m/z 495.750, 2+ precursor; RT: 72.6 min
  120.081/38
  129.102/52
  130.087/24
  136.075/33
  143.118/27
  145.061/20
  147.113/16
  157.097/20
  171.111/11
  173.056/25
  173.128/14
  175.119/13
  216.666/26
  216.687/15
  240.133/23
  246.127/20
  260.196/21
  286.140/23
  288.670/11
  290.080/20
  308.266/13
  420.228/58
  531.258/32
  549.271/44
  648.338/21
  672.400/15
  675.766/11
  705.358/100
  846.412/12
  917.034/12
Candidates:
- DGLGVEC(cam)LK, confident
PTMs: carbamidomethylation on C7; Formula: C41H71N11O15S; Cleavages seen: 7 of 8; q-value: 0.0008
Peak assignments: 129.102 is y1-18; 130.087 is y1-17; 143.118 is int GL-28; 145.061 is a2; 147.113 is y1; 157.097 is int GV; 171.111 is int GL; 173.056 is b2; 260.196 is y2; 286.140 is b3; 290.080 is int EC(cam); 420.228 is y3; 531.258 is y4-18; 549.271 is y4; 648.338 is y5; 705.358 is y6

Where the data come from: Sampled organism(s): Aspergillus fumigatus CEA10. Sample details: strain: CEA10; extract: SDS buffer extract. Protease used: trypsin. The peptides were measured on Q Exactive HF.